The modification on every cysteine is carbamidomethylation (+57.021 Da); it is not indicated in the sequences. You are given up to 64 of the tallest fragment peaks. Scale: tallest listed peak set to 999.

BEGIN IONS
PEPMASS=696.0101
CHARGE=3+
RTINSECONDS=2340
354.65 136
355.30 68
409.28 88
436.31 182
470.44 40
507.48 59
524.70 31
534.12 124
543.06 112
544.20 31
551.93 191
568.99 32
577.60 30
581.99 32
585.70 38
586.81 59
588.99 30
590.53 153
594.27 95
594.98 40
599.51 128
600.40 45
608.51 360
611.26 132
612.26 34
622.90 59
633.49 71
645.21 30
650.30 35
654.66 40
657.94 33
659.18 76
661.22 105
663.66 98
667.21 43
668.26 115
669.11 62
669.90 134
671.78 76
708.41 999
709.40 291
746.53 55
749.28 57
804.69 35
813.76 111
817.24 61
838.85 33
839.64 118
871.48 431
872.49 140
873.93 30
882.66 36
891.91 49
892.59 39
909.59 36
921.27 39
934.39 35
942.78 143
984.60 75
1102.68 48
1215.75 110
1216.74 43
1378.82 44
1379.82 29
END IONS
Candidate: TTTRER(+0.98)PTSAIYPSDSFR
ID confidence: toss-up
Not ruled out: TTTR(+0.98)ERPTSAIYPSDSFR - long shot
Localization is not certain.
Measured neutral mass: 2085.008 Da
Peak annotations (top candidate): 409.28 y3+ | 611.26 y5+ | 708.41 y6+ | 354.65 y6++ | 871.48 y7+ | 436.31 y7++ | 813.76 y14++ | 942.78 y16++ | 746.53 b6+ | 1102.68 b10+ | 551.93 b10++ | 1215.75 b11+ | 608.51 b11++ | 1378.82 b12+ | 839.64 b15++ | 594.27 y5-NH3+ | 599.51 b11-H2O++ | 543.06 b10-H2O++ or y14+++ | 612.26 y5+ isotope | 709.40 y6+ isotope | 872.49 y7+ isotope | 1216.74 b11+ isotope | 1379.82 b12+ isotope

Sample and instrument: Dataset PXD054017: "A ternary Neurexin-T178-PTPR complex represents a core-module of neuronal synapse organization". Species listed for the study: Mus musculus and Rattus norvegicus. Conditions of this sample: material: brain membrane fraction; genotype: NRX3 knockout; treatment: affinity purification with anti-NRX3; method: Orbitrap Elite, CID top10. The proteins underwent trypsin digestion. The fragmentation method was CID. Fragments were measured at unit resolution, so match them within 0.5 m/z.